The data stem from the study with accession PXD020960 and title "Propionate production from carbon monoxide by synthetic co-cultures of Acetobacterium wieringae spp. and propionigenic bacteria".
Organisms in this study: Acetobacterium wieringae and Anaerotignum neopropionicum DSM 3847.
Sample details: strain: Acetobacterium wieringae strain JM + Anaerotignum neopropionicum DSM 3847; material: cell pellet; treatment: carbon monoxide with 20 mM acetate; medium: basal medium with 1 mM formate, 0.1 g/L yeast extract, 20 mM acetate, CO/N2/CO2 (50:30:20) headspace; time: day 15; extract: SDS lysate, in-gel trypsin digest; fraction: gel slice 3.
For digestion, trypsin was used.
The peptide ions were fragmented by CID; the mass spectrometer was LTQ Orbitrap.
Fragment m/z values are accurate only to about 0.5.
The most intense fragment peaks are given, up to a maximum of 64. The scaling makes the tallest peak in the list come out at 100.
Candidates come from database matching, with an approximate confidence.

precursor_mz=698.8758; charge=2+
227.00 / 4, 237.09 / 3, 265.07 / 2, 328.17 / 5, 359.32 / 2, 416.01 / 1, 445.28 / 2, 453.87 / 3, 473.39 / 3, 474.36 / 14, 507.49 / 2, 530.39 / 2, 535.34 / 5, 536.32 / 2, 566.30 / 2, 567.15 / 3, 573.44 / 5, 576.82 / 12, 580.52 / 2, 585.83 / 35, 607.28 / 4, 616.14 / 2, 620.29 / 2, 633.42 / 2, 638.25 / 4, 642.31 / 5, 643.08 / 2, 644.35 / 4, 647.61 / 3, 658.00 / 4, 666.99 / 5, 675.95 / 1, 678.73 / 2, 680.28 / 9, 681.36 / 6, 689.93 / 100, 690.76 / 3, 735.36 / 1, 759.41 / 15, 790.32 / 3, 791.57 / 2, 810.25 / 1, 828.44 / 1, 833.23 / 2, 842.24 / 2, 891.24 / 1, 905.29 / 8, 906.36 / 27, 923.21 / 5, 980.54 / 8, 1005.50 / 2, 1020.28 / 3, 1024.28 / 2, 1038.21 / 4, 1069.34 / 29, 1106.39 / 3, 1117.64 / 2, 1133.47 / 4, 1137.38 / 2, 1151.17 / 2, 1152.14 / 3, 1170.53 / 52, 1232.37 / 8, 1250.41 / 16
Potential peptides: {"LLTYM(ox)DAVDLVK": "very strong"}
Mods: oxidation on M5
Molecular formula: C63H105N13O20S
Error: +3.6 ppm
Share of listed intensity explained: 77%
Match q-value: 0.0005
Observed mass: 1395.737 Da
Stretches of unproven order: D9-V11
Explained peaks: 689.93: precursor-H2O++; 1170.53: y10; 585.83: y10++; 1069.34: y9; 906.36: y8; 1250.41: b11; 759.41: y7; 474.36: y4; 576.82: y10-H2O++; 1232.37: b11-H2O; 905.29: b8-H2O; 535.34: y9++; 923.21: b8; 573.44: y5; 642.31: y11++; 328.17: b3; 1133.47: b10-H2O; 638.25: b5; 644.35: y6; 227.00: b2; 453.87: y8++; 1020.28: b9-H2O; 473.39: b4-H2O; 620.29: b5-H2O